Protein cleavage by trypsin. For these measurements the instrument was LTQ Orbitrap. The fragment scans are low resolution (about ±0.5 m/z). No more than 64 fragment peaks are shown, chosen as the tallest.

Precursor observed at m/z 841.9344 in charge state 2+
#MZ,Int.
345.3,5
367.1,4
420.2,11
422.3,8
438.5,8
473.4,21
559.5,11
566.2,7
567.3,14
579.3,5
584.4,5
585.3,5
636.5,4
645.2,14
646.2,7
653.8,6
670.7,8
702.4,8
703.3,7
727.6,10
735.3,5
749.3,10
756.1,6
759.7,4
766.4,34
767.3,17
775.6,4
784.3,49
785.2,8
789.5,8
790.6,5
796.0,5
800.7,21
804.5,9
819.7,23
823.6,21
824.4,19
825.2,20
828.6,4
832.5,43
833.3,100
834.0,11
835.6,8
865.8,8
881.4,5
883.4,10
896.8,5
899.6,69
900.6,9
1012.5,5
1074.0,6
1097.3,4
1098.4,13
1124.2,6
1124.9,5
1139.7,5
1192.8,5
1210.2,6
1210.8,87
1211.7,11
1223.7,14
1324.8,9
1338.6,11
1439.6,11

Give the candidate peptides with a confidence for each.
DNENPTIVQIVDTPK (prob. 99%)

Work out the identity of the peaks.
- 345.3: y3
- 559.5: y5
- 800.7: y7
- 899.6: y8
- 1012.5: y9
- 1210.8: y11
- 1324.8: y12
- 727.6: y13^2+
- 473.4: b4
- 784.3: b7
- 883.4: b8
- 1124.9: b10
- 1223.7: b11
- 1338.6: b12
- 1439.6: b13
- 1192.8: y11-H2O
- 766.4: b7-H2O
- 833.3: precursor-H2O^2+
- 767.3: b7-H2O isotope
- 785.2: b7 isotope
- 900.6: y8 isotope
- 1211.7: y11 isotope

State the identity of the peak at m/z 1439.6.
The m/z 1439.6 peak is b13, meaning the first 13 residues (DNENPTIVQIVDT), charge 1+.